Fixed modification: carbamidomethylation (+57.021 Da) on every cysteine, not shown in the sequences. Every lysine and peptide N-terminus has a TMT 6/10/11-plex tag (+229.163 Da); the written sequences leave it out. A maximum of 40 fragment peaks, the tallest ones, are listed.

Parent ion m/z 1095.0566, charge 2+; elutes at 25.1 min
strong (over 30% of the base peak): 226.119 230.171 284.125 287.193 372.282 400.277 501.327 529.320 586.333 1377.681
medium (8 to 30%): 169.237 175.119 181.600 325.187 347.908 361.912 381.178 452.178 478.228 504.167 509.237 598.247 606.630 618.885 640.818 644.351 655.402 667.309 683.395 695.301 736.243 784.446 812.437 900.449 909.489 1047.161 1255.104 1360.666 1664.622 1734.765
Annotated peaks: 175.119 (y1+); 586.333 (y5+); 900.449 (y8+); 640.818 (y12++); 1377.681 (y13+); 287.193 (b1+); 400.277 (b2+); 529.320 (b3+); 683.395 (b5+); 812.437 (b6+); 909.489 (b7+); 1360.666 (y13-NH3+); 372.282 (a2+); 501.327 (a3+); 655.402 (a5+); 784.446 (a6+); 226.119 (internal PQ); 284.125 (internal EPG); 325.187 (internal PQV); 381.178 (internal PGEP); 478.228 (internal PGEPP); 509.237 (internal PPGEQ); 598.247 (internal PGEQGE); 230.171 (whole tag)
Best match: GLEPGEPPPGEQGEPQVSR
Reliability: near certain
Chemical formula: C91[13C]4H150N25[15N]O33
Monoisotopic mass: 2188.0963 Da
Intensity explained: 76%
From protein: Uncharacterized protein C9orf40 homolog (Q66H24)
Protein positions: 74-92
Species: Rattus norvegicus
Order not fixed by the main ion series: P4-G5, P8-E11, Q12-E14, P15-S18

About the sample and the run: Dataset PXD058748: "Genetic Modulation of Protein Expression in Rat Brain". The sample was obtained from Rattus norvegicus. Sample details: material: whole brain. The sample was digested using trypsin. Instrument: Orbitrap Fusion (fragmentation by HCD).